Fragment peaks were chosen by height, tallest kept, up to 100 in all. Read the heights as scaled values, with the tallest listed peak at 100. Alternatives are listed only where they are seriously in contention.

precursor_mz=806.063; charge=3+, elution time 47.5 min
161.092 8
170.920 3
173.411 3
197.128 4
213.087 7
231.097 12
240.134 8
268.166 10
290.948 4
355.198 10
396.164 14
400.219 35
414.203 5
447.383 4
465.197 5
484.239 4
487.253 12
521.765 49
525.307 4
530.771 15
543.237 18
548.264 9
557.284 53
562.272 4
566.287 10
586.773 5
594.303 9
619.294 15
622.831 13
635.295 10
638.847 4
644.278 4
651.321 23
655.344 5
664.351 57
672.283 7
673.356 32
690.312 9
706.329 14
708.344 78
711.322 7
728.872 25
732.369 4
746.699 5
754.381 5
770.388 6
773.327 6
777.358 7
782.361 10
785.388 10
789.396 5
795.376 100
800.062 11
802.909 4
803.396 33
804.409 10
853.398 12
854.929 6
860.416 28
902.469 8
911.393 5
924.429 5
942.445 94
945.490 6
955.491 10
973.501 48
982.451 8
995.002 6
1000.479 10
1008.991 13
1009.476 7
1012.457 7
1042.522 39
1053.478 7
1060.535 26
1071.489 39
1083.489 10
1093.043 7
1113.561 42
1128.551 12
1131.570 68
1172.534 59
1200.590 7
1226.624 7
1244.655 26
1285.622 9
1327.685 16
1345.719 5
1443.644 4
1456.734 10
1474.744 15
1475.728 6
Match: APSGTEFLGLSALTEFSGGGHPAAAA
Certainty: fair
Competing matches: PASGTEFLGLSALTEFSGGGHPAAAA, speculative
Matched peaks (first sequence):
ion	m/z
y2	161.092
int TE-H2O	213.087
int TE	231.097
int PAA	240.134
y5	400.219
b5	414.203
int TEFS	465.197
b6	543.237
y13^2	586.773
y7	594.303
y8	651.321
b7	690.312
y9	708.344
y10-H2O	777.358
b8-H2O	785.388
y10	795.376
p-H2O^3	800.062
b8	803.396
b9	860.416
y11-H2O	924.429
y11	942.445
b10-H2O	955.491
b10	973.501
b21^2	1008.991
b11-H2O	1042.522
y12-H2O	1053.478
b11	1060.535
y12	1071.489
b23^2	1093.043
b12-H2O	1113.561
b24^2	1128.551
b12	1131.570
y13	1172.534
b13	1244.655
y14	1285.622
b14-H2O	1327.685
b15-H2O	1456.734
b15	1474.744

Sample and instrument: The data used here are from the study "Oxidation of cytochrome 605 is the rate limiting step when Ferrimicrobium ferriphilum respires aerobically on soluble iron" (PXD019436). In terms of species, the sample is from Ferrimicrobium acidiphilum DSM 19497. Sample conditions: strain: DSM 19497; material: cells. Protease used: trypsin. MS2 spectra: HCD, acquired on Orbitrap Fusion.